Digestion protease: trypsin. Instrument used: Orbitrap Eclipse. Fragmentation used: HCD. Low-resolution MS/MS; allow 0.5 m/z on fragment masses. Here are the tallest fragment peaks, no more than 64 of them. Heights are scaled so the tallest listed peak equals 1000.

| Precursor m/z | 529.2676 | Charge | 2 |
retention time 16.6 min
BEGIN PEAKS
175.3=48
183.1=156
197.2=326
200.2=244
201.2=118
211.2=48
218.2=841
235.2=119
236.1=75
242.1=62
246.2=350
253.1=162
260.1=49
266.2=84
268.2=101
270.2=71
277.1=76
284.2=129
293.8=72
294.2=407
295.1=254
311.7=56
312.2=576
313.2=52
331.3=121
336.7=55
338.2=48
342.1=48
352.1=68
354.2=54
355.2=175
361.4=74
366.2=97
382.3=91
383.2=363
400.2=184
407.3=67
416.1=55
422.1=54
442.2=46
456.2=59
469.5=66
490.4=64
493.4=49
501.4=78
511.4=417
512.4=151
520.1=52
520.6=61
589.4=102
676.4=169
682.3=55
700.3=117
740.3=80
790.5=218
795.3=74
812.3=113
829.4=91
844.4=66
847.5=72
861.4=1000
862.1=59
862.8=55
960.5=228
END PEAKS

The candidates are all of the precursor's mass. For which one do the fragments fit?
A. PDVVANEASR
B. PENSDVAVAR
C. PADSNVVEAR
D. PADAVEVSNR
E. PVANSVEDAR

Final answer: E, PVANSVEDAR. b and y ion matches: 3 for A, 5 for B, 5 for C, 6 for D and 16 for E.

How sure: 99%
Identified fragments: 197.2 [b2]; 246.2 [y2]; 268.2 [b3]; 354.2 [a4]; 382.3 [b4]; 490.4 [y4]; 589.4 [y5]; 676.4 [y6]; 790.5 [y7]; 812.3 [b8]; 844.4 [y8-NH3]; 861.4 [y8]; 960.5 [y9]